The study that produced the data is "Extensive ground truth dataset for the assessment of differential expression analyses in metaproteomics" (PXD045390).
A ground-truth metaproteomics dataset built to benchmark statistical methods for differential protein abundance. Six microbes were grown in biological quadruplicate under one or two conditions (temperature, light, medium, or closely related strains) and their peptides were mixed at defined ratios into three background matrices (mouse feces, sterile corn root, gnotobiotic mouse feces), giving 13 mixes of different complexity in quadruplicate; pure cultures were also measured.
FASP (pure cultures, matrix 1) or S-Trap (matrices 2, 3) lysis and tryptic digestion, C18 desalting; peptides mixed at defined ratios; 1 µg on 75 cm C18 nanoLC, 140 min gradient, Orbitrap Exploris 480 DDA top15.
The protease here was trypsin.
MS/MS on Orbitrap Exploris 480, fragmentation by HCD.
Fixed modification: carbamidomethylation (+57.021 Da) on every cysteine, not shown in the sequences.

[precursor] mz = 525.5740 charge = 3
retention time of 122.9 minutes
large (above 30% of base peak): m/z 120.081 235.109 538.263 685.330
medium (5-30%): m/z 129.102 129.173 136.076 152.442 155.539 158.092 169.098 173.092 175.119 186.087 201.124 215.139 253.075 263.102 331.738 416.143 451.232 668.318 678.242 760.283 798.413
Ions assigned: 175.12 [y1] | 451.23 [y3] | 538.26 [y4] | 685.33 [y5] | 798.41 [y6] | 263.10 [b2] | 678.24 [b6] | 158.09 [y1-NH3] | 760.28 [b7-NH3] | 235.11 [a2] | 186.09 [internal NA] | 416.14 [internal NADD] | 120.08 [imm(F)]
ID: DFNADDVIFSFER (0.99)
PTMs: none
Error: -3.0 ppm
Intensity explained: 81%
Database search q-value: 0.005
Residues the ladder does not order: D1-F2, N3-D6, F11-E12